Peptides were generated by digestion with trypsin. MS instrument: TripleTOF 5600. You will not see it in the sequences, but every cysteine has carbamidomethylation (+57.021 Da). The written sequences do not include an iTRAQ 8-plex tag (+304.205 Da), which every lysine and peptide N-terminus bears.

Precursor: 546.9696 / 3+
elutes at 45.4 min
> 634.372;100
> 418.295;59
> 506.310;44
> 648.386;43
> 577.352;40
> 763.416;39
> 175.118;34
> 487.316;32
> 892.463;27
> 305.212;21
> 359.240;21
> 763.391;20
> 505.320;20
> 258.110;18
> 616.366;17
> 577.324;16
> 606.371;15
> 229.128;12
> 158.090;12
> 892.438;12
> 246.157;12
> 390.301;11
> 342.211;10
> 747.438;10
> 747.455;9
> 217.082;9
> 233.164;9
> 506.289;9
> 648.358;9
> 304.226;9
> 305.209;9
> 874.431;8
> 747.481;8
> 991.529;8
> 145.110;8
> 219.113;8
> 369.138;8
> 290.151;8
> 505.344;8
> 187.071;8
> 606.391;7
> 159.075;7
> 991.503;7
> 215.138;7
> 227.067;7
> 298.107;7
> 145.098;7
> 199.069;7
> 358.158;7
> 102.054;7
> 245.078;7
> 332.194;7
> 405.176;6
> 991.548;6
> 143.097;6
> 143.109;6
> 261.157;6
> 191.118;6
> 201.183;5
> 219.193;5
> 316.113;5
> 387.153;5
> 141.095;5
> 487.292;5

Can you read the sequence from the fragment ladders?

The precursor appears at m/z 546.9696 with charge 3+; its neutral mass is 1637.887 Da.

From the C-terminus, the y series, with water plus one proton (19.018) as its origin:
y1 175.118: +156.100 = R
y2 246.157: +71.039 = A
y3 359.240: +113.083 = L/I
y4 506.310: +147.070 = F
y5 577.352: +71.042 = A
y6 648.386: +71.034 = A
y7 763.416: +115.030 = D
y8 892.463: +129.047 = E
Subtracting the last y ion from MH+: 746.43 = a gap, left open

b ions read from the N-terminal end; the starting point is a proton (1.007):
b1 418.295: +417.288 = L/I with the terminal +304.21
b3 634.372: +216.077 = a gap that could be D + T, or E + S
b4 747.455: +113.083 = L/I
b6 991.529: +244.074 = a gap that could be D + E, or M(+15.99) + P

So far the sequence reads L[216.077 Da]LEDAAFLAR, with masses in place of the unread parts. Mass does not tell L from I, so L stands for either.

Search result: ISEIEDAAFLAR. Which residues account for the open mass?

The gap of 216.077 is SE, calculated 216.075.
Calculated mass 1637.893 Da; observed 1637.887 Da.

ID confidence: secure
Fragment matches: b3 (634.372); b1 (418.295); y4 (506.310); y6 (648.386); y5 (577.352); y7 (763.416); y1 (175.118); b2-H2O (487.316); y8 (892.463); intact tag (305.212); y3 (359.240); internal DAA (258.110); b3-H2O (616.366); a3 (606.371); y2-NH3 (229.128); y1-NH3 (158.090); y2 (246.157); a1 (390.301); y3-NH3 (342.211); b4 (747.455); internal SE (217.082); y8-H2O (874.431); b6 (991.529); internal AF (219.113); internal AAF (290.151); internal DA (187.071); internal DA-CO (159.075); internal ED-H2O (227.067); internal EDA-H2O (298.107); immonium E (102.054); internal ED (245.078); internal DAAF (405.176); internal AF-CO (191.118); internal EDA (316.113); internal EDAA (387.153)